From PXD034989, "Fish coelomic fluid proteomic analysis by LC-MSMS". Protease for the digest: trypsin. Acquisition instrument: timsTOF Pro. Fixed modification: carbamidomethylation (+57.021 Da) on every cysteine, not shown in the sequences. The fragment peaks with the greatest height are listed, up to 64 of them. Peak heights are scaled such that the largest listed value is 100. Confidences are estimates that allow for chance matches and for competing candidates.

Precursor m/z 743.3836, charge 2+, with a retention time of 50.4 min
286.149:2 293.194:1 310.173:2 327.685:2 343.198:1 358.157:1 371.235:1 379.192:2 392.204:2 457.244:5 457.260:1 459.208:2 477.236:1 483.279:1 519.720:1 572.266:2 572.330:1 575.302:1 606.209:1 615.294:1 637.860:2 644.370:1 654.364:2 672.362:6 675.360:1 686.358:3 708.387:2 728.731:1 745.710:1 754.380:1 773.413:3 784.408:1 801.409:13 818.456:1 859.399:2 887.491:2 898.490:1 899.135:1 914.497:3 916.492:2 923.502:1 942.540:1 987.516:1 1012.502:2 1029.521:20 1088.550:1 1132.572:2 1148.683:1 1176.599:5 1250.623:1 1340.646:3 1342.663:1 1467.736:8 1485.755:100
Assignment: RELTATELDFYK - near certain
Elemental formula: C67H104N16O22
Calculated mass: 1484.7511 Da
Error: +1.0 ppm
Bond coverage: 6 of 11
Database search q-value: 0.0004
Annotated peaks:
m/z 310.17: y2
m/z 457.24: y3
m/z 572.27: y4
m/z 286.15: b2
m/z 672.36: b6
m/z 801.41: b7
m/z 914.50: b8
m/z 1029.52: b9
m/z 1176.60: b10
m/z 654.36: b6-H2O
m/z 327.69: b6-H2O 2+
m/z 392.20: b7-H2O 2+
m/z 1012.50: b9-NH3
m/z 371.24: a3
m/z 644.37: a6
m/z 773.41: a7
m/z 1485.76: p
m/z 459.21: internal TELD